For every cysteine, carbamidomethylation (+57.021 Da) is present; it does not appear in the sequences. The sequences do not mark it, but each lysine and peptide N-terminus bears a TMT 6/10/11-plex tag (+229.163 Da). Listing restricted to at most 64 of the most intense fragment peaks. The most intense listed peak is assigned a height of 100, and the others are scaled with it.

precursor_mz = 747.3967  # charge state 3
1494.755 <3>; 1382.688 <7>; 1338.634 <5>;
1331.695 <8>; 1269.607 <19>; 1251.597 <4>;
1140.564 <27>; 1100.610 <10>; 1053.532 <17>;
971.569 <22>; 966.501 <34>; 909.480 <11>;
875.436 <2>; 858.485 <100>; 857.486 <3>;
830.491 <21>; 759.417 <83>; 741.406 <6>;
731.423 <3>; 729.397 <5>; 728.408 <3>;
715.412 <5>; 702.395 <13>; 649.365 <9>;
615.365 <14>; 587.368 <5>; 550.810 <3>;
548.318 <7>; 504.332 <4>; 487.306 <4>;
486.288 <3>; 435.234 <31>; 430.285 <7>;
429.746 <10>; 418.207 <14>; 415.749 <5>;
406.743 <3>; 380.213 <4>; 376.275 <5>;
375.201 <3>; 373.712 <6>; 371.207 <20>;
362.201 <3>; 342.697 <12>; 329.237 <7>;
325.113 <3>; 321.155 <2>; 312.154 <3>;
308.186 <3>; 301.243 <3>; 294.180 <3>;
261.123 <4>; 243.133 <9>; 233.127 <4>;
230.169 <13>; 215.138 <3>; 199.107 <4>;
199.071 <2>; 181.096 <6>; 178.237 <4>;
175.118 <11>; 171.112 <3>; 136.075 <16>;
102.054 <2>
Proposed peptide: VTGQSGVIESSGYPTLPYR 0.99
Formula: C97[13C]4H159N24[15N]O32; Theoretical neutral mass: 2239.1688 Da; Backbone bonds with an ion: 17 of 18; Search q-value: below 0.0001; Species: Felis catus; Observed mass: 2239.168 Da
Labelled peaks: Imm-E 102.054, Imm-Y 136.075, internal PT-CO 171.112, y(1) 175.118, internal PT-H2O 181.096, internal PT 199.107, internal TL 215.138, intact tag 230.169, internal YP-CO 233.127, internal IE 243.133, internal YP 261.123, a(1) 301.243, y(2)-NH3 321.155, b(1) 329.237, y(6)(2+) 373.712, y(3)-NH3 418.207, b(2) 430.285, y(3) 435.234, b(3) 487.306, y(4) 548.318, a(4) 587.368, b(4) 615.365, y(5) 649.365, b(5) 702.395, y(6)-H2O 728.408, y(6)-NH3 729.397, a(6) 731.423, b(6) 759.417, a(7) 830.491, b(7) 858.485, y(7) 909.480, y(8) 966.501, b(8) 971.569, y(9) 1053.532, b(9) 1100.610, y(10) 1140.564, y(11)-H2O 1251.597, y(11) 1269.607, b(12) 1331.695, y(12) 1382.688, b(13) 1494.755

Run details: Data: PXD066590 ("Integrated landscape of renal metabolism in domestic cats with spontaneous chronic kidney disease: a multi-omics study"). Sample origin: Felis catus. Conditions of this sample: material: kidney cortex. The proteins had been digested by trypsin. Data were collected on Orbitrap Fusion Lumos.